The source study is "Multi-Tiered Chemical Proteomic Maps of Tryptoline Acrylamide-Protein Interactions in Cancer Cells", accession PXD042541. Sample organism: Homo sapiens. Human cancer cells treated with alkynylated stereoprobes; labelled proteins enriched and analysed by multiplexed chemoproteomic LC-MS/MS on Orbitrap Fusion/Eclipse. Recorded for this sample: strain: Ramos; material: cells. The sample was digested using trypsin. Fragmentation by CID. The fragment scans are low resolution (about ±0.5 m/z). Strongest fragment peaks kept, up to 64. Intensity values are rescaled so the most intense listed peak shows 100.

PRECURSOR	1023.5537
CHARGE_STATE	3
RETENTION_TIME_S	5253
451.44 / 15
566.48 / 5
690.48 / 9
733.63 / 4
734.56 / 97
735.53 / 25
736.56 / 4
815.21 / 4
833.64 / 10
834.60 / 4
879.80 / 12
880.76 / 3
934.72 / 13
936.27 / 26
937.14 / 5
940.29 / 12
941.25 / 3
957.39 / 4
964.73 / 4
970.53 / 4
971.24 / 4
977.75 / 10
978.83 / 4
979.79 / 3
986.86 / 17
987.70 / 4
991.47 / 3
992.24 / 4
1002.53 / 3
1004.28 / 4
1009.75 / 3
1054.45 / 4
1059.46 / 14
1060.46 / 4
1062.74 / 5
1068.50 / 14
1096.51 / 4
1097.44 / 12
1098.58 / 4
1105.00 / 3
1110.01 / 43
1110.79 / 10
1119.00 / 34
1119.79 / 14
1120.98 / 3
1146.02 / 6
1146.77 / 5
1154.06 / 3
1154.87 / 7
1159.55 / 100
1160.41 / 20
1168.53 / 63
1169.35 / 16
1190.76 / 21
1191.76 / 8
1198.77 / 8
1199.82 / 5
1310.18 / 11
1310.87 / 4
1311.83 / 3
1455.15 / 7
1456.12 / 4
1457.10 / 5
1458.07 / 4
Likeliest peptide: [TMTpro]-GRGDWSVGAPGGVQEITYTVPADK[TMTpro] (99%)
Modifications: a TMTpro tag on the N-terminus and a TMTpro tag on K24
Elemental formula: C124[13C]14H216N32[15N]4O42
Calculated monoisotopic mass: 3067.6224 Da
Matched intensity: 56%
Backbone bonds with an ion: 13 of 23
From protein: Far upstream element-binding protein 3 (FUBP3, Q96I24)
Protein positions: 342-365
Protein's organism: Homo sapiens
Neutral mass: 3067.639 Da
Residues whose order the peaks leave open: G1-D4, S6-V7, G8-A9, P10-Q14, P21-A22
Marked peaks: {"y1": 451.44, "y2": 566.48, "y4": 734.56, "y5": 833.64, "y6": 934.72, "y8": 1198.77, "y15²⁺": 940.29, "y17²⁺": 1004.28, "y19²⁺": 1097.44, "b4": 690.48, "b7": 1062.74, "b9": 1190.76, "b14²⁺": 815.21, "b15²⁺": 879.80, "b16²⁺": 936.27, "b17²⁺": 986.86, "b18²⁺": 1068.50, "b19²⁺": 1119.00, "b20²⁺": 1168.53, "b17-H2O²⁺": 977.75, "b18-H2O²⁺ or b18-NH3²⁺": 1059.46, "y4 isotope": 735.53, "b9 isotope": 1191.76, "y8 isotope": 1199.82}